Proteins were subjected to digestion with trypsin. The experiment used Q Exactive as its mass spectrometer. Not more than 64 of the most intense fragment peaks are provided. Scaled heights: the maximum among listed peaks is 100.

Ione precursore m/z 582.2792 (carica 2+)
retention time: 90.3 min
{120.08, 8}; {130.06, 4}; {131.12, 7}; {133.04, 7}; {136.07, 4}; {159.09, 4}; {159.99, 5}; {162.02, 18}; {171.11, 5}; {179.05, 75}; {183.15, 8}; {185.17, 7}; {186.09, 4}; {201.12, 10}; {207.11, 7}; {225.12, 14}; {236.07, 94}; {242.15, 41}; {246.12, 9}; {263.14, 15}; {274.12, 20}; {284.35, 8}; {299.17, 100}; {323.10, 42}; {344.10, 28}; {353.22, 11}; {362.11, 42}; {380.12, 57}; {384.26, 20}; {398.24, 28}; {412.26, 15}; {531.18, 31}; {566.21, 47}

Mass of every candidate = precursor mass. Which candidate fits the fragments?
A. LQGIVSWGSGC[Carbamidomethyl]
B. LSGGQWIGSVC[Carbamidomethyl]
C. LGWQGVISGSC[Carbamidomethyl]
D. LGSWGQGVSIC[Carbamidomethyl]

It's A: LQGIVSWGSGC[Carbamidomethyl]. Matched b and y ions per candidate: 8 for A, 2 for B, 3 for C and 2 for D.

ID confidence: 0.99
Peak identities: y1 (179.05) | y2 (236.07) | y3 (323.10) | y4 (380.12) | y5 (566.21) | b2 (242.15) | b3 (299.17) | b4 (412.26) | y4-H2O (362.11) | b2-NH3 (225.12) | a4 (384.26) | internal GI (171.11) | internal QG (186.09) | internal SW-CO (246.12) | internal SW (274.12) | internal QGIV (398.24) | imm C(cam) (133.04) | imm W (159.09)